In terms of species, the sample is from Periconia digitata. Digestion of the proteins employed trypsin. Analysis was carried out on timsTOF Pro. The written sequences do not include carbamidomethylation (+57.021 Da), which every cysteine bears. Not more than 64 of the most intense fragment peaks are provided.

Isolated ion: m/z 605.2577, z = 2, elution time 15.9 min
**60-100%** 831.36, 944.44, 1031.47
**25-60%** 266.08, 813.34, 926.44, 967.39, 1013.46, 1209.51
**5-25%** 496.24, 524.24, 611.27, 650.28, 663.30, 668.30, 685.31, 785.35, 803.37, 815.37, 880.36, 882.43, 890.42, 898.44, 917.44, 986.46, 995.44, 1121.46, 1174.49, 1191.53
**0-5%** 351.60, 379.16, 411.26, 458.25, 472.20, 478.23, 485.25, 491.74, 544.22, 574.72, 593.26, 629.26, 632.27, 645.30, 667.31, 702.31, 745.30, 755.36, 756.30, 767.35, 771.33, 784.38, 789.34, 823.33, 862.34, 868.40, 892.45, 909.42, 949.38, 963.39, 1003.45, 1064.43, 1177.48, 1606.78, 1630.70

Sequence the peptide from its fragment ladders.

Charge 2+ and m/z 605.2577 put the neutral mass of the precursor at 1208.501 Da.

y-ion ladder, read starting at the C-terminus, from H2O plus a proton (19.018):
y2 266.08: +247.06 = a gap consistent with C(+57.02) + S
y3 379.16: +113.08 = L/I
y ion 823.33: +444.17 = a gap (residues unknown)
y ion 880.36: +57.03 = G
y ion 967.39: +87.03 = S
MH+ - last y ion: 242.12 = a gap consistent with E + L/I, or K + N, or N + Q

For the b series, read from the N-terminus and start from a proton (1.007):
b ion 524.24: +523.23 = a gap (residues unknown)
b ion 611.27: +87.03 = S
b ion 668.30: +57.03 = G
b ion 831.36: +163.06 = Y
b ion 944.44: +113.08 = L/I
b ion 1031.47: +87.03 = S
Delta mass, final b ion to full peptide (MH+ minus water): 160.03 = C(+57.02)

The complement of y 823.33 lies 137.05 from b 524.24: H

The steps fix <242.12>SGHSGYLSC, where a mass stands for residues that they leave open. L = Leu or Ile.

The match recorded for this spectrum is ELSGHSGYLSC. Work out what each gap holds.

The gap of 242.12 is EL, calculated 242.127.
Its calculated mass is 1208.513 Da, and the precursor gives 1208.501.

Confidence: 99%
Interpreted peaks: 944.44 -> b9 | 1031.47 -> b10 | 831.36 -> b8 | 967.39 -> y9 | 926.44 -> b9-H2O | 1013.46 -> b10-H2O | 813.34 -> b8-H2O | 1209.51 -> p | 266.08 -> y2 | 803.37 -> a8 | 650.28 -> b7-H2O | 668.30 -> b7 | 880.36 -> y8 | 611.27 -> b6 | 524.24 -> b5 | 593.26 -> b6-H2O | 862.34 -> y8-H2O | 949.38 -> y9-H2O | 823.33 -> y7 | 379.16 -> y3